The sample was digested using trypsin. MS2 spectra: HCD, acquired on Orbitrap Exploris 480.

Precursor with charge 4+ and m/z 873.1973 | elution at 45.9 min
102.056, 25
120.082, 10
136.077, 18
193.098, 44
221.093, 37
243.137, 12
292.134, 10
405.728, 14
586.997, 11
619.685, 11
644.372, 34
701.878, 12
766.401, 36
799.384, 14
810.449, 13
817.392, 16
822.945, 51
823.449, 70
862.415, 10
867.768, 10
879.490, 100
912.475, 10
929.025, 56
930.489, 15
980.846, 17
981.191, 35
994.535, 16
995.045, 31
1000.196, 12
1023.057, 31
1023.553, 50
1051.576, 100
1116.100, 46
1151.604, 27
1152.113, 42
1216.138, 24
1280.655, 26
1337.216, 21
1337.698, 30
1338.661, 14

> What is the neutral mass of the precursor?
Evaluating 4 × (m/z − 1.00728) gives 3488.760 Da.

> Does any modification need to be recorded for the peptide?
No modification to report.

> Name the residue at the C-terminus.
Arginine [R].

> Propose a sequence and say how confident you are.
1) GYAGGSGPGLLEEAEGGMVLIEDAHRLPPELAQR: 0.99

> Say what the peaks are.
102.056 -> imm. E; 136.077 -> imm. Y; 193.098 -> a2; 221.093 -> b2; 243.137 -> internal LE; 292.134 -> b3; 405.728 -> y7++; 619.685 -> y16+++; 644.372 -> y11++; 701.878 -> y12++; 766.401 -> y13++; 799.384 -> b10-H2O; 810.449 -> y7; 817.392 -> b10; 822.945 -> y14++; 823.449 -> y14++ isotope; 879.490 -> y15++; 912.475 -> b11-H2O; 929.025 -> y16++; 980.846 -> y27+++; 994.535 -> y17++; 995.045 -> y17++ isotope; 1023.057 -> y18++; 1023.553 -> y18++ isotope; 1051.576 -> y19++; 1116.100 -> y20++; 1151.604 -> y21++; 1152.113 -> y21++ isotope; 1216.138 -> y22++; 1280.655 -> y23++

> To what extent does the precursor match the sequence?
Theory gives m/z 873.1912; the error is then +7.0 ppm.

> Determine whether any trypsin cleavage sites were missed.
Cleavage did not occur after R26; the total is 1.